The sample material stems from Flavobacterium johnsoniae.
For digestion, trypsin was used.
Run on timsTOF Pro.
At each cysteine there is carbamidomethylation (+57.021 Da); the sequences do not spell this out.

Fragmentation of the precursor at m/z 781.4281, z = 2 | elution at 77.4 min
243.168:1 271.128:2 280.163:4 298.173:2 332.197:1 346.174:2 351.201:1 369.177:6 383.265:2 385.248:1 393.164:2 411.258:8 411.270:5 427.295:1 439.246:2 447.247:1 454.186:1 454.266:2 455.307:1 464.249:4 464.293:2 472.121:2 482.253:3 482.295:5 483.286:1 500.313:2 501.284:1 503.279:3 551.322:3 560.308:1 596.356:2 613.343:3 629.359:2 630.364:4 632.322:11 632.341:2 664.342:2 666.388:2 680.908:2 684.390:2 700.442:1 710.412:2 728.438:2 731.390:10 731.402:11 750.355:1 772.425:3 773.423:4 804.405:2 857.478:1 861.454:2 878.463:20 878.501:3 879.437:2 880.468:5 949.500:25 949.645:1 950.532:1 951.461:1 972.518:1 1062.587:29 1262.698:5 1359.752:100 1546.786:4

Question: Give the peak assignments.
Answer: y5 (503.279), y6 (632.322), y7 (731.390), y8 (878.463), y9 (949.500), y10 (1062.587), y12 (1262.698), y13 (1359.752), b7 (684.390), y2-NH3 (243.168), b4-H2O (369.177), b5-H2O (482.253), b7-H2O (666.388), prec-H2O(2+) (772.425), internal IAF (332.197), internal PSII (411.258), internal PSIIA (482.295)

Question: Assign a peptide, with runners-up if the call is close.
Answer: TTPSIIAFVEGGEIK (0.99)

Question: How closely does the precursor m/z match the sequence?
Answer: The calculated m/z is 781.4272, so the error is +1.1 ppm.